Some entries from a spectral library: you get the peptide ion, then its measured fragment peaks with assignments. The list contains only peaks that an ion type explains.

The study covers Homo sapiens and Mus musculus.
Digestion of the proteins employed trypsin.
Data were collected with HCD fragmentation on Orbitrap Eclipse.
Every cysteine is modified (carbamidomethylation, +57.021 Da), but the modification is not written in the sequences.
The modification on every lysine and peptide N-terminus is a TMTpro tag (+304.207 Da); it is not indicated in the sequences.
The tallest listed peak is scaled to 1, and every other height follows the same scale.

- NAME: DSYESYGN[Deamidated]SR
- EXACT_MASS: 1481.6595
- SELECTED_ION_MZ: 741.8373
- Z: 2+
ProductMz  Rel. Int.  ion
262.151    1.000      y2
1063.434   0.118      y9
175.119    0.115      y1
245.125    0.074      y2-17
136.076    0.069      imm(Y)
420.242    0.069      b1
799.379    0.060      b4
158.092    0.046      y1-17
886.411    0.046      b5
507.274    0.041      b2
305.215    0.037      cleaved tag
670.337    0.037      b3
684.296    0.036      y6
359.168    0.032      y3-18
1221.522   0.031      b8
244.141    0.027      y2-18
642.342    0.026      a3
377.178    0.023      y3
360.152    0.023      y3-17
417.173    0.022      y4-17
223.108    0.020      int. SY-28
868.401    0.019      b5-18
771.385    0.019      a4
251.103    0.019      int. SY
597.263    0.014      y5
1049.474   0.013      b6
858.417    0.013      a5
434.200    0.011      y4
1045.422   0.011      y9-18
1021.482   0.011      a6
976.402    0.011      y8
380.146    0.011      int. SYE
580.236    0.011      y5-17
293.114    0.010      int. YE
Conf.: secure

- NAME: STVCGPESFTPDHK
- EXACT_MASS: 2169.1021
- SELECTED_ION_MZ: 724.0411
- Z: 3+
ProductMz  Rel. Int.  ion
809.416    1.000      b5
451.321    0.911      y1
800.460    0.831      y4
752.394    0.748      b4
592.364    0.686      b3
588.380    0.659      y2
493.295    0.501      b2
294.694    0.399      y2^2
305.215    0.342      cleaved tag
120.081    0.290      imm(F)
227.103    0.255      int. PE
392.247    0.251      b1
400.734    0.238      y4^2
296.125    0.230      int. PES-18
1104.531   0.209      b8-18
1035.512   0.192      b7
703.406    0.187      y3
564.369    0.179      a3
352.207    0.176      y3^2
1122.543   0.150      b8
574.354    0.135      b3-18
199.108    0.127      int. TP
901.508    0.118      y5
884.473    0.109      y5-17
451.258    0.099      y5^2
475.285    0.099      b2-18
314.135    0.099      int. PES
155.082    0.094      int. GP
371.157    0.091      int. GPES
284.124    0.087      int. GPE
391.728    0.079      y4-18^2
235.108    0.075      int. SF
1269.614   0.074      b9
1094.547   0.072      a8
221.129    0.071      int. FT-28
350.146    0.066      int. PDH
444.156    0.066      int. CGPE
207.113    0.063      int. SF-28
1007.514   0.062      a7
249.124    0.060      int. FT
1370.657   0.059      b10
253.094    0.057      int. DH
1135.608   0.052      y7
364.251    0.051      a1
343.202    0.049      y3-18^2
433.210    0.047      int. SFTP
791.403    0.046      b5-18
685.396    0.045      y3-18
465.300    0.041      a2
199.072    0.037      int. ES-18
217.082    0.036      int. ES
Conf.: secure

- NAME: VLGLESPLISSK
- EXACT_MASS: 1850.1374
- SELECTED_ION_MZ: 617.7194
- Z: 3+
ProductMz  Rel. Int.  ion
625.384    1.000      y3
574.388    0.898      b3
404.283    0.653      b1
687.472    0.588      b4
451.320    0.575      y1
538.352    0.480      y2
885.536    0.445      b6-18
183.149    0.410      int. PL-28
517.367    0.395      b2
903.546    0.371      b6
816.515    0.346      b5
738.468    0.283      y4
305.215    0.283      cleaved tag
211.144    0.245      int. PL
376.288    0.210      a1
199.071    0.113      int. ES-18
659.478    0.104      a4
185.092    0.080      int. SP
298.176    0.078      int. SPL
607.374    0.055      y3-18
157.097    0.050      int. SP-28
876.554    0.049      a6+i
1113.681   0.049      b8
788.520    0.049      a5
171.113    0.048      int. LG
875.551    0.044      a6
851.551    0.043      y5
201.123    0.042      int. IS
280.166    0.041      int. SPL-18
720.457    0.038      y4-18
243.134    0.034      int. LE
173.128    0.031      int. IS-28
143.118    0.030      int. LG-28
217.082    0.029      int. ES
Conf.: secure

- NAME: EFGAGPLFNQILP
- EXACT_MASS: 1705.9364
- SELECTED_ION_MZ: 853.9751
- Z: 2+
ProductMz  Rel. Int.  ion
766.405    1.000      b5
120.081    0.331      imm(F)
976.541    0.278      b7
709.383    0.260      b4
434.257    0.166      b1
638.347    0.164      b3
948.546    0.110      a7
305.214    0.107      cleaved tag
681.388    0.091      a4
581.325    0.083      b2
229.154    0.057      y2
211.144    0.057      y2-18
390.177    0.046      int. FNQ
691.372    0.042      b4-18
1124.612   0.041      b8+i
1123.608   0.039      b8
748.394    0.036      b5-18
1237.651   0.031      b9
226.118    0.030      int. AGP
268.165    0.030      int. GPL
356.192    0.028      int. NQI
358.213    0.028      int. PLF
553.329    0.027      a2
863.457    0.026      b6
620.336    0.026      b3-18
1095.614   0.020      a8
Conf.: secure

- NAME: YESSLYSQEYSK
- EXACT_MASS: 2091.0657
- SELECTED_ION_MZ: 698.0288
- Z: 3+
ProductMz  Rel. Int.  ion
136.076    1.000      imm(Y)
771.384    0.966      b4
538.352    0.776      y2
884.468    0.762      b5
753.373    0.603      b4-18
701.415    0.475      y3
451.320    0.449      y1
468.278    0.281      b1
866.457    0.269      b5-18
684.352    0.246      b3
856.473    0.238      a5
597.320    0.237      b2
216.098    0.213      int. SQ
830.458    0.166      y4
1047.531   0.164      b6
743.389    0.130      a4
305.215    0.117      cleaved tag
666.342    0.114      b3-18
345.141    0.076      int. SQE
251.103    0.074      int. YS
258.108    0.074      int. QE
440.283    0.070      a1
1116.553   0.068      b7-18
1019.536   0.060      a6
223.108    0.058      int. YS-28
240.098    0.052      int. QE-18
812.447    0.050      y4-18
941.490    0.049      y5-17
1134.563   0.047      b7
233.092    0.046      int. YS-18
1045.547   0.041      y6
569.326    0.038      a2
265.118    0.038      int. EY-28
230.113    0.032      int. QE-28
361.151    0.029      int. YSQ-18
958.516    0.026      y5
683.405    0.026      y3-18
198.087    0.025      int. SQ-18
379.161    0.025      int. YSQ
656.358    0.024      a3
520.341    0.024      y2-18
269.680    0.014      y2^2
508.204    0.014      int. YSQE
275.103    0.013      int. EY-18
293.113    0.013      int. EY
1244.610   0.013      b8-18
1029.520   0.013      b6-18
470.757    0.013      y5-18^2
Conf.: secure